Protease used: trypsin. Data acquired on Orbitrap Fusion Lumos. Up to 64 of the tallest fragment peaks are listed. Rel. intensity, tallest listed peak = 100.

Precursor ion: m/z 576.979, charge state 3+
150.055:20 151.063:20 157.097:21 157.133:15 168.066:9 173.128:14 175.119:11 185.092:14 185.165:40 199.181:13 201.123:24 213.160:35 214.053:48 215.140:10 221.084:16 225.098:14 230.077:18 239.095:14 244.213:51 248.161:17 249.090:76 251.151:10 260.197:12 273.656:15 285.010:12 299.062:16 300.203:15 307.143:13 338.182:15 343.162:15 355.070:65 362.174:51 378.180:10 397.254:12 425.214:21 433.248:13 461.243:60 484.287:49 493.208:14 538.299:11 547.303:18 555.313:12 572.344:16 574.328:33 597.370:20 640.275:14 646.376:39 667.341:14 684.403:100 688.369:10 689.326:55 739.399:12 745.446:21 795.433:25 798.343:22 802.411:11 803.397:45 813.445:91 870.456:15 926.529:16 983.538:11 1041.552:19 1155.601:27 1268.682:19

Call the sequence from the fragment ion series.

A precursor at m/z 576.979 with charge 3+ means a neutral mass of 1727.915 Da.

The y-ion series, read from the C-terminus, with a start of 19.018 (water plus a proton):
y2 260.197: +241.179 = a mass that would fit K + L/I
y3 397.254: +137.057 = H
y4 484.287: +87.033 = S
y5 597.370: +113.083 = L/I
y6 684.403: +87.033 = S
y7 813.445: +129.042 = E
y8 926.529: +113.084 = L/I
y9 1041.552: +115.023 = D
y10 1155.601: +114.049 = N
y11 1268.682: +113.081 = L/I
From the last y ion to the intact peptide (MH+): 460.24 = a gap, left open

b series, N-terminal residue first, counted from a proton (1.007):
b2 249.090: +248.083 = a mass that would fit M(+15.99) + T
b3 362.174: +113.084 = L/I
b4 461.243: +99.069 = V
b5 574.328: +113.085 = L/I
b6 688.369: +114.041 = N
b7 803.397: +115.028 = D

Combined: <gap 248.083>LVLNDLESLSH<gap 241.179>. These steps give only the mass of each gap. Mass does not tell L from I, so L stands for either.

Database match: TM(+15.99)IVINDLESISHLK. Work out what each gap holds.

248.083 = TM(+15.99) (calculated 248.083)
241.179 = LK (calculated 241.179)
Calculated mass 1727.913 Da; observed 1727.915 Da.

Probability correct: 99%
Assignments: 173.128 = internal SI-CO | 185.092 = b2-CH4SO | 185.165 = internal IV-CO | 201.123 = internal SI | 213.160 = internal IV | 225.098 = internal SH | 230.077 = internal ND | 249.090 = b2 | 251.151 = internal HL | 260.197 = y2 | 338.182 = internal ISH | 343.162 = internal IND | 362.174 = b3 | 397.254 = y3 | 425.214 = internal SISH | 433.248 = a4 | 461.243 = b4 | 484.287 = y4 | 574.328 = b5 | 597.370 = y5 | 684.403 = y6 | 688.369 = b6 | 739.399 = b7-CH4SO | 795.433 = y7-H2O | 803.397 = b7 | 813.445 = y7 | 926.529 = y8 | 1041.552 = y9 | 1155.601 = y10 | 1268.682 = y11
Probably co-isolated: LKEDVVDALVVEGITK, charge 3, m/z 576.67; its peaks: 248.161 = y2 | 646.376 = y6 | 745.446 = y7 | 870.456 = b8 | 983.538 = b9